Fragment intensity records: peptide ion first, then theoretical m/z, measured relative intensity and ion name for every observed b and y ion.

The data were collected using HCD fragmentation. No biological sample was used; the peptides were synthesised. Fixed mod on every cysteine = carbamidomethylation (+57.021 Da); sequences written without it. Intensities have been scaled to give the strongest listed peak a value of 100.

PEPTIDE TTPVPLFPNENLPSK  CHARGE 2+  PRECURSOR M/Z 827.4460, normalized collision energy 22
726.398/100.0 y13²⁺
628.338/69.5 y11²⁺
1255.668/59.5 y11
399.224/28.1 b4
898.463/17.8 y8
1045.531/6.5 y9
331.198/6.4 y3
203.103/5.7 b2
756.429/5.4 b7
300.155/4.8 b3
1451.789/4.5 y13
609.361/2.4 b6
1323.694/2.2 b12
776.922/2.1 y14²⁺
1158.615/1.7 y10
1354.737/1.2 y12
496.277/0.9 b5
523.269/0.9 y9²⁺
558.325/0.8 y5
147.113/0.7 y1
677.872/0.6 y12²⁺
801.410/0.4 y7
234.145/0.3 y2
687.367/0.3 y6

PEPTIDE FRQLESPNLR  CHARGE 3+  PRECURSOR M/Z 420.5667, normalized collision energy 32
499.299/100.0 y4
586.331/66.6 y5
432.235/53.6 b3
402.246/39.8 y3
545.319/39.4 b4
250.153/38.1 y4²⁺
674.362/30.9 b5
304.177/21.0 b2
175.119/18.7 y1
288.203/12.2 y2
715.373/11.7 y6
761.394/8.3 b6
216.621/6.5 b3²⁺
293.669/4.5 y5²⁺
556.812/2.6 y9²⁺
337.685/1.6 b5²⁺
381.201/1.5 b6²⁺
273.163/1.2 b4²⁺

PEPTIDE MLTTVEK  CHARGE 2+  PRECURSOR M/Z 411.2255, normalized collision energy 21
577.319/100.0 y5
690.403/41.0 y6
245.132/25.8 b2
476.271/6.7 y4
276.155/3.7 y2
147.113/2.6 y1
375.224/2.4 y3
346.180/2.0 b3
345.705/1.1 y6²⁺
289.163/0.6 y5²⁺
675.338/0.3 b6
546.296/0.2 b5
447.227/0.2 b4

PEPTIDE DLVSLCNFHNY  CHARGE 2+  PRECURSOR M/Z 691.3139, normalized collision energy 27
229.118/100.0 b2
1054.441/92.6 y8
854.325/44.2 y6
328.187/30.1 b3
967.409/23.1 y7
577.258/20.8 y9²⁺
433.183/18.2 y3
1153.510/17.5 y9
694.294/13.1 y5
415.219/12.9 b4
580.251/7.1 y4
484.208/7.1 y7²⁺
527.724/4.3 y8²⁺
296.124/3.1 y2
182.081/2.6 y1
528.303/1.9 b5
427.666/1.9 y6²⁺
949.445/0.9 b8
688.333/0.8 b6
1086.504/0.5 b9
633.800/0.4 y10²⁺

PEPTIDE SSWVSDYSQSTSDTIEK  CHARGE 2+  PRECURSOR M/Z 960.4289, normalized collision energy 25
1460.639/100.0 y13
1095.516/52.1 y10
361.151/46.7 b3
1373.607/32.3 y12
880.426/31.0 y8
1258.580/27.1 y11
460.219/21.8 b4
1008.484/19.2 y9
1559.707/18.7 y14
873.397/15.8 y15²⁺
692.346/11.7 y6
793.394/11.3 y7
276.155/8.2 y2
825.341/8.0 b7
687.307/7.4 y12²⁺
547.251/7.2 b5
662.278/7.1 b6
605.314/6.7 y5
490.287/6.5 y4
147.113/4.4 y1
912.373/2.7 b8
780.357/2.7 y14²⁺
389.239/2.5 y3

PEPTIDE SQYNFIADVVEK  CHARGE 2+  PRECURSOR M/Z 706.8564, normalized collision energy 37
216.098/100.0 b2
375.224/36.6 y3
660.356/31.1 y6
276.155/29.5 y2
147.113/22.7 y1
474.292/20.4 y4
773.440/18.6 y7
589.319/17.0 y5
920.509/10.4 y8
379.161/7.5 b3
640.273/6.3 b5
1034.552/4.5 y9
1197.615/4.3 y10
599.311/2.2 y10²⁺

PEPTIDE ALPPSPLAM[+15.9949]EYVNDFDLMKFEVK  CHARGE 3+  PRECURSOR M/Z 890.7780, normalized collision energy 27
1195.076/100.0 y20²⁺
1243.603/77.7 y21²⁺
246.181/61.3 y2
824.408/45.9 y13²⁺
1103.034/45.7 y18²⁺
185.128/44.5 b2
147.113/34.1 y1
522.292/24.3 y4
1146.550/23.9 y19²⁺
693.342/21.2 y11²⁺
650.387/16.2 y5
1009.539/16.1 y8
1385.677/15.5 y11
781.428/14.9 y6
563.319/14.4 b6
282.181/13.8 b3
997.966/13.1 y16²⁺
578.807/12.6 y9²⁺
742.876/12.4 y12²⁺
447.760/12.0 y7²⁺
375.224/11.8 y3
1156.607/11.7 y9
894.512/10.9 y7
636.321/7.5 y10²⁺
505.273/6.9 y8²⁺

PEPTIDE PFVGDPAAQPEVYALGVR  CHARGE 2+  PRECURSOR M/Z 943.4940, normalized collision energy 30
516.245/100.0 b5
1370.743/98.7 y13
1003.557/97.1 y9
245.128/93.2 b2
344.197/30.4 b3
1131.616/24.9 y10
1202.653/20.2 y11
1542.791/19.0 y15
883.431/18.1 b9
685.875/14.9 y13²⁺
755.372/13.3 b8
401.218/10.7 b4
684.335/9.9 b7
678.393/9.6 y6
175.119/8.3 y1
1273.690/6.6 y12
331.209/5.8 y3
1485.770/5.6 y14
743.388/5.6 y14²⁺
1641.859/5.5 y16
515.330/5.2 y5
777.462/4.3 y7
1208.595/4.0 b12
906.504/3.9 y8
821.433/3.3 y16²⁺
894.968/3.0 y17²⁺
613.298/2.4 b6
502.282/2.3 y9²⁺

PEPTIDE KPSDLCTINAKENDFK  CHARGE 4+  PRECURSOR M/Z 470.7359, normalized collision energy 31
428.214/100.0 b4
294.181/94.0 y2
541.298/70.6 b5
590.304/59.3 y10²⁺
483.238/57.3 y8²⁺
147.113/37.4 y1
965.469/28.4 y8
539.780/27.2 y9²⁺
652.294/25.6 y5
670.319/19.1 y11²⁺
780.389/17.7 y6
226.155/17.2 b2
851.426/16.7 y7
802.376/15.5 b7
426.217/15.1 y7²⁺
523.251/12.2 y4
523.252/12.2 y13³⁺
701.329/11.3 b6
390.698/7.4 y6²⁺
784.375/7.2 y13²⁺
409.208/4.6 y3
157.097/4.0 b3²⁺
447.215/3.6 y11³⁺
1078.553/3.6 y9
313.187/3.3 b3
214.611/2.4 b4²⁺
271.153/2.3 b5²⁺
360.189/2.3 y9³⁺
351.168/1.9 b6²⁺

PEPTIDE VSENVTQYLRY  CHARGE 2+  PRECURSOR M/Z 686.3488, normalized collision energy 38
843.436/100.0 y6
614.330/32.2 y4
742.388/30.7 y5
338.182/29.4 y2
1056.547/29.4 y8
451.266/27.0 y3
187.108/24.5 b2
942.504/23.6 y7
430.193/22.3 b4
1272.622/18.8 y10
1185.590/13.9 y9
182.081/6.5 y1
529.262/5.2 b5
316.150/4.3 b3
630.309/0.7 b6
422.222/0.4 y6²⁺